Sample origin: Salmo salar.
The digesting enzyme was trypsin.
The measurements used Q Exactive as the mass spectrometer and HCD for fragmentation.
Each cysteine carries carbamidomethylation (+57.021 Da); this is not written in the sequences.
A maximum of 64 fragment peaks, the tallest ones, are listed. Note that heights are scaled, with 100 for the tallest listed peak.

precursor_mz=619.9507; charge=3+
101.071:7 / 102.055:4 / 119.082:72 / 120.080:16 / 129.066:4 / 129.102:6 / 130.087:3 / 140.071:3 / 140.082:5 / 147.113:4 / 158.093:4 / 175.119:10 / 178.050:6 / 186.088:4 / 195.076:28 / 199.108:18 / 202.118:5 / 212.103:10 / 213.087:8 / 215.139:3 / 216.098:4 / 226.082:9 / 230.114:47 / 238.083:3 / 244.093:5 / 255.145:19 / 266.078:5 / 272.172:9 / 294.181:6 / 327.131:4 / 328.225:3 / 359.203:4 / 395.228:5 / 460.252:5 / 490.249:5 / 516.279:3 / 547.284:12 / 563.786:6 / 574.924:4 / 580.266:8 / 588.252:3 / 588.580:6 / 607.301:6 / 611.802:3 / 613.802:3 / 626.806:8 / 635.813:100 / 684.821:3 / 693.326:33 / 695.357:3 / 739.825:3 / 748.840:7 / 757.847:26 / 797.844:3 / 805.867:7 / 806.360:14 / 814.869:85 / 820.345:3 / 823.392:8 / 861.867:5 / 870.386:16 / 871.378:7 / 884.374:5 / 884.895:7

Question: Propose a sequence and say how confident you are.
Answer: TQNEDGSFREFSTSPR (confidence 99%)

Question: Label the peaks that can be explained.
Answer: y11++ 635.813 | y14++ 814.869 | b2 230.114 | y12++ 693.326 | y13++ 757.847 | y2-NH3 255.145 | immonium F 120.080 | y15-NH3++ 870.386 | y7-NH3 806.360 | y5 547.284 | y1 175.119 | b2-H2O 212.103 | y2 272.172 | int NE-H2O 226.082 | y7 823.392 | y11-H2O++ 626.806 | b2-NH3 213.087 | immonium Q 101.071 | y14-H2O++ 805.867 | y13-H2O++ 748.840 | y9++ 563.786 | y10++ 607.301 | a2 202.118 | y4 460.252 | y8++ 490.249 | int NE 244.093 | y1-NH3 158.093 | immonium E 102.055 | b3-NH3 327.131 | int NE-CO 216.098 | y3 359.203

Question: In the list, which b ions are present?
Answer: b2.

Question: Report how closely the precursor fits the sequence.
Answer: Error in ppm: +0.7 (calculated m/z 619.9502).

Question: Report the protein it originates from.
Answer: Complement C5 isoform X1 (c5, A0A1S3PRG9), residues 1127 to 1142.